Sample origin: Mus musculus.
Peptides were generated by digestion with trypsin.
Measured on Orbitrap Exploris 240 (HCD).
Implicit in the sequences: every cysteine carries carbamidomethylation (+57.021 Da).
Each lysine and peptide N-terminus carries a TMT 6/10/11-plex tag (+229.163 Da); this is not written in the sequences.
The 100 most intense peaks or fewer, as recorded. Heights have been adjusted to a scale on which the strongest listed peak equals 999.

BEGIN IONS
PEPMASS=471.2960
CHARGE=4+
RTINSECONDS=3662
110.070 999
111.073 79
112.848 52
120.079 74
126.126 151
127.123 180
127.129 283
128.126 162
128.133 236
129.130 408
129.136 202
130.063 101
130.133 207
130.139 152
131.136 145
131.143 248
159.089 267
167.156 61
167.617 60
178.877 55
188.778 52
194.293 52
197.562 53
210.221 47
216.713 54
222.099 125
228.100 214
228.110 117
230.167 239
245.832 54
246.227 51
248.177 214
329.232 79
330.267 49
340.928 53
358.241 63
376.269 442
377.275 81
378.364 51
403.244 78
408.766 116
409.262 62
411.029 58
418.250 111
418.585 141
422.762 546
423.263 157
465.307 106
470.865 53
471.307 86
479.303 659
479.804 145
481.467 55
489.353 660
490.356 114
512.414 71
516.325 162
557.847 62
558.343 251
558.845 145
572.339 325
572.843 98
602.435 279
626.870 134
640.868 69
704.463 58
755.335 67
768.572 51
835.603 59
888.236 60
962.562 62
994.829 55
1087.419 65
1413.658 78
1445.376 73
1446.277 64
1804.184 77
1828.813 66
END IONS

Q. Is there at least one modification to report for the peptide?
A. None.

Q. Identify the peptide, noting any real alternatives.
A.
1. QKEIWHLLK (99%)

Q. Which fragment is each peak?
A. immonium H = 110.070; y2 = 489.353; b4++ = 479.303; b3++ = 422.762; y1 = 376.269; tag reporter = 129.130; b5++ = 572.339; tag reporter = 127.129; y3 = 602.435; immonium W = 159.089; tag reporter = 131.143; intact tag = 230.167; tag reporter = 128.133; tag reporter = 130.133; tag reporter = 129.136; tag reporter = 127.123; tag reporter = 128.126; b3++ isotope = 423.263; tag reporter = 130.139; tag reporter = 126.126; b4++ isotope = 479.804; tag reporter = 131.136; y2 isotope = 490.356; b5++ isotope = 572.843; y1 isotope = 377.275; immonium H isotope = 111.073; b6++ = 640.868; b2++ = 358.241

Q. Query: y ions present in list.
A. y1, y2 and y3.

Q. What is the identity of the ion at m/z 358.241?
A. The identity of the m/z 358.241 peak is b2++: the first 2 residues (QK), charge 2+.

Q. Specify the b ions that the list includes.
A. b2, b3, b4, b5 and b6.

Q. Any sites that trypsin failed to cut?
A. It contains 1, located after K2.